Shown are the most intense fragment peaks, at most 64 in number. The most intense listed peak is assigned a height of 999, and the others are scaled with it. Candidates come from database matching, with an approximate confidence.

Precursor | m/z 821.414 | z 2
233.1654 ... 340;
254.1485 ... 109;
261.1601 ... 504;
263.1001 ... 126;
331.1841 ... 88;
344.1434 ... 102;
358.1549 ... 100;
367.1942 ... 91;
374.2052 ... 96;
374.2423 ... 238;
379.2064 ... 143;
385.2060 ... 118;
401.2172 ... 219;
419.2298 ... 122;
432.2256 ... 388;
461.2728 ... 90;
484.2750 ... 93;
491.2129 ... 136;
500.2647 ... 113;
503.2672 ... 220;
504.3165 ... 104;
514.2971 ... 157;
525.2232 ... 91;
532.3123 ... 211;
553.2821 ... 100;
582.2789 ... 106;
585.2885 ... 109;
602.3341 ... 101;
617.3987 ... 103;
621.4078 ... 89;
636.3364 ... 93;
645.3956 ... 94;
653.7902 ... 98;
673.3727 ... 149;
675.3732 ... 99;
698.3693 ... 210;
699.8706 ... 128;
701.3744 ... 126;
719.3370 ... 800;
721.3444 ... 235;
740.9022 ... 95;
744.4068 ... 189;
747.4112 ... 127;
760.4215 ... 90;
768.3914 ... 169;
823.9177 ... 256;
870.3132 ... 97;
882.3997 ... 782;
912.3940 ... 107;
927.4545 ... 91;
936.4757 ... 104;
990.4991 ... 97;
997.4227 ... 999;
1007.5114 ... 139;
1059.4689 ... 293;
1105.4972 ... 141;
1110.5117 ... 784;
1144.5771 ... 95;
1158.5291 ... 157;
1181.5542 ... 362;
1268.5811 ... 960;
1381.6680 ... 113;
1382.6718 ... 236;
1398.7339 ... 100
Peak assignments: y_6 719.3370 | y_7 +Y 882.3997 | y_8 +D 997.4227 | y_9 +L 1110.5117 | y_10 +A 1181.5542 | y_11 +S 1268.5811 | y_12 +L 1381.6680 | b_2 +FL 261.1601 | b_3 +L 374.2423 | b_4 +S 461.2728 | b_5 +A 532.3123 | b_6 +L 645.3956 | b_7 +D 760.4215 | b_5-H2O 514.2971 | a_2 233.1654 | a_5 504.3165 | a_6 617.3987
Ranking:
1. FLLSALDYPC[+57.0215]DSIK 0.99
Modifications: carbamidomethylation on C10 | Molecular formula: C75H116N16O23S | Calculated mass: 1640.8120 Da | Explained intensity: 51% | Cleavages seen: 7 of 13 | Precursor neutral mass: 1640.813 Da | Order taken from the database: F1-L2, P9-K14

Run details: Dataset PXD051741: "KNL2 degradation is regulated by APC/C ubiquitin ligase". The biological material was derived from Arabidopsis thaliana. Sample conditions: extract: IgG bead affinity purification, in-gel tryptic digest. Protein digestion was performed with trypsin. Tandem mass spectra were obtained on maXis.